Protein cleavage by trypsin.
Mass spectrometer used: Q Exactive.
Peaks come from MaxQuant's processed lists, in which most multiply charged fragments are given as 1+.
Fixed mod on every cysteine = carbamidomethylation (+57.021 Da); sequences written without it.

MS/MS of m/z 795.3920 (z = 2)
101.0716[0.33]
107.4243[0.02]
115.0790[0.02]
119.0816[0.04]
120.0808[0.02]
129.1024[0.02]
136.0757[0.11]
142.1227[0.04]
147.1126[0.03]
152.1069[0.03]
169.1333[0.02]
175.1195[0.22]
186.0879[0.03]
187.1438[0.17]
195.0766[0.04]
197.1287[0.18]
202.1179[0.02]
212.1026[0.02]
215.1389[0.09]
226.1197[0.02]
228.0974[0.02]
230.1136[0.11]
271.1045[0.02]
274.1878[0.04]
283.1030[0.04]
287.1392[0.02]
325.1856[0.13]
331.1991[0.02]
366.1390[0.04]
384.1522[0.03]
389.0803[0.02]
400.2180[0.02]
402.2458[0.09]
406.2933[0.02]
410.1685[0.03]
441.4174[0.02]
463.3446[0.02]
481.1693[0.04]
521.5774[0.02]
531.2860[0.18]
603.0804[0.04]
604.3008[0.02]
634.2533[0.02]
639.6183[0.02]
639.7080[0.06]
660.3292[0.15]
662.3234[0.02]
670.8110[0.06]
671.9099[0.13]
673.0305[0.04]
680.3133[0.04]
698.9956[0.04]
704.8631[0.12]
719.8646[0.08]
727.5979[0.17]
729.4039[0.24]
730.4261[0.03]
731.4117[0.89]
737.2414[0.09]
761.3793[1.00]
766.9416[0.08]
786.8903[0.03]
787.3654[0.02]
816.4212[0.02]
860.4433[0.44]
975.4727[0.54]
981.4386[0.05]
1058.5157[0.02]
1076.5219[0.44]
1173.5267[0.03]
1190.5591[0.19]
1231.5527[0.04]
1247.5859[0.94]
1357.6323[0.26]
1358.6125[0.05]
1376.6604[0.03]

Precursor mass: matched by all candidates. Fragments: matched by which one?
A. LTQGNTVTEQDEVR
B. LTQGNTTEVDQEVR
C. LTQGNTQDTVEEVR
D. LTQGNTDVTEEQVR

Candidate D. Series b and y, matched ions: 8 for A, 9 for B, 9 for C and 13 for D.

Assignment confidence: 0.99
Peak identities:
- Imm-Q, 101.0716
- y1, 175.1195
- internal-QG, 186.0879
- a2, 187.1438
- b2-H2O, 197.1287
- internal-TQ-CO, 202.1179
- internal-TQ-H2O, 212.1026
- b2, 215.1389
- internal-TQ, 230.1136
- y2, 274.1878
- b3-H2O, 325.1856
- b4, 400.2180
- y3, 402.2458
- y4, 531.2860
- y5, 660.3292
- y6, 761.3793
- y7, 860.4433
- y8, 975.4727
- y9-H2O, 1058.5157
- y9, 1076.5219
- y10-NH3, 1173.5267
- y10, 1190.5591
- y11, 1247.5859
- y12-H2O, 1357.6323
- y12-NH3, 1358.6125